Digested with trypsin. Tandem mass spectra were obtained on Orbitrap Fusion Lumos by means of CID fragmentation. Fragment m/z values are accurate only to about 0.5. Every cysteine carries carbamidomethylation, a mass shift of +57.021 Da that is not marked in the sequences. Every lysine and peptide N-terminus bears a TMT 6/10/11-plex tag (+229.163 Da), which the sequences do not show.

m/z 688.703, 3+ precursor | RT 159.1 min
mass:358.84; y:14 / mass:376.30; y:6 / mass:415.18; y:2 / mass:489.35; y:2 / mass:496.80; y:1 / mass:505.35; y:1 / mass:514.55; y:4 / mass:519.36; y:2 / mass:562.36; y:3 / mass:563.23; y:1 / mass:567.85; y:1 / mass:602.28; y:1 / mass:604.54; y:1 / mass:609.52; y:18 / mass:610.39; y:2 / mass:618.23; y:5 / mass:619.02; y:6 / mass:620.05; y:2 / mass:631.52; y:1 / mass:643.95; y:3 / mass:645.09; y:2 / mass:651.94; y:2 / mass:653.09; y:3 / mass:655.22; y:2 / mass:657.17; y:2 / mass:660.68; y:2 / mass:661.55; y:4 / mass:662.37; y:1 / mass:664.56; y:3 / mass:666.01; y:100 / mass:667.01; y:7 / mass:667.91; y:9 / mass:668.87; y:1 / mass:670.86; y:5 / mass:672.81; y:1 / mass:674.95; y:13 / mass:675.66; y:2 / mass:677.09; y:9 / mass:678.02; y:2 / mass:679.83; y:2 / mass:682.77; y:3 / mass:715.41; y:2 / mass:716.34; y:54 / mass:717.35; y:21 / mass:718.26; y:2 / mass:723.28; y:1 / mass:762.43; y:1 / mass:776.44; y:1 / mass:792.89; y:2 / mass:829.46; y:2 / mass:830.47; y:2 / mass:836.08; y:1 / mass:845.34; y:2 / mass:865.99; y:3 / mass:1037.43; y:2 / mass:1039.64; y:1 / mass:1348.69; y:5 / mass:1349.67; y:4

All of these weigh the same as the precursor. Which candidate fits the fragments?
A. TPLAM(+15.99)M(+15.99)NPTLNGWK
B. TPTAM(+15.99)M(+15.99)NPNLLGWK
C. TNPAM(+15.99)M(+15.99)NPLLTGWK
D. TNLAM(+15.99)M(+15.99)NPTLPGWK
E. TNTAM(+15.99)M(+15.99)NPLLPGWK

D, namely TNLAM(+15.99)M(+15.99)NPTLPGWK. In terms of matched b and y ions, the counts are 5 for A, 4 for B, 4 for C, 13 for D and 9 for E.

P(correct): 0.99
Annotated peaks:
- y4++, 358.84
- y1, 376.30
- y7++, 514.55
- b7++, 519.36
- y2, 562.36
- b9-H2O++, 609.52
- b9++, 618.23
- b10-H2O++, 666.01
- b10++, 674.95
- p-H2O+++, 682.77
- y4, 716.34
- y4 isotope, 717.35
- b7, 1037.43
- b10, 1348.69
- b10 isotope, 1349.67